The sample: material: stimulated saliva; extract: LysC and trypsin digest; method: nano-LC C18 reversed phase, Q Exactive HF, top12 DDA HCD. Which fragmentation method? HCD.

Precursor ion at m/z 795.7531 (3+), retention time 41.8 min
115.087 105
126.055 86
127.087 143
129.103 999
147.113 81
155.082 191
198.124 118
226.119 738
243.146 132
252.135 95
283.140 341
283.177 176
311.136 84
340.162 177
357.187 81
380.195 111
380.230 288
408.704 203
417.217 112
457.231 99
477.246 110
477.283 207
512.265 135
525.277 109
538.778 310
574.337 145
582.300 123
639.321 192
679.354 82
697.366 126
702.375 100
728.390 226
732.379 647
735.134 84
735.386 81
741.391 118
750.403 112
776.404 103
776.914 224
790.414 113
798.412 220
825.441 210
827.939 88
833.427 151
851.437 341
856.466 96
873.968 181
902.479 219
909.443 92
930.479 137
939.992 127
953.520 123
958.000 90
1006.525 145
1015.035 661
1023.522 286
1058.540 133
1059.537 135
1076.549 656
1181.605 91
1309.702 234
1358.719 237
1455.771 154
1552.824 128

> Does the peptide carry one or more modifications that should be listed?
The answer is no.

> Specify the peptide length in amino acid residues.
Peptide length = 25 residues.

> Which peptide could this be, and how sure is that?
GGNKPQGPPPPPGKPQGPPPQGGNK
Confidence: very strong, 99%

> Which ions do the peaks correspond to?
m/z 127.087: internal GP-CO
m/z 129.103: y1-H2O
m/z 147.113: y1
m/z 155.082: internal GP
m/z 198.124: internal PQ-CO
m/z 226.119: internal PQ
m/z 243.146: y2-H2O
m/z 252.135: y5++
m/z 283.140: b6-NH3++
m/z 283.177: internal PGK
m/z 340.162: b4-NH3
m/z 357.187: b4
m/z 380.195: internal PQGP
m/z 380.230: internal PPGK
m/z 408.704: b9-NH3++
m/z 417.217: b9++
m/z 457.231: b10-NH3++
m/z 477.246: internal PQGPP
m/z 477.283: internal PPPGK
m/z 538.778: y11++
m/z 574.337: internal PPPPGK
m/z 582.300: b6
m/z 639.321: b7
m/z 697.366: y7
m/z 728.390: y15++
m/z 776.914: y16++
m/z 825.441: y17++
m/z 833.427: b9
m/z 851.437: y9
m/z 873.968: y18++
m/z 902.479: y19++
m/z 930.479: b10
m/z 958.000: y20-NH3++
m/z 1006.525: y21-NH3++
m/z 1015.035: y21++
m/z 1076.549: y11
m/z 1181.605: b13
m/z 1309.702: b14
m/z 1358.719: y14
m/z 1455.771: y15
m/z 1552.824: y16

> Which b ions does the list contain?
b4, b6, b7, b9, b10, b13 and b14.

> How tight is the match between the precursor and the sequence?
Theoretical m/z 795.7523; mass error +1.1 ppm.

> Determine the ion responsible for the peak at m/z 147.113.
The ion y1 accounts for m/z 147.113: the last residue (K), charge 1+.

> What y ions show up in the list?
y1, y5, y7, y9, y11, y14, y15, y16, y17, y18, y19 and y21.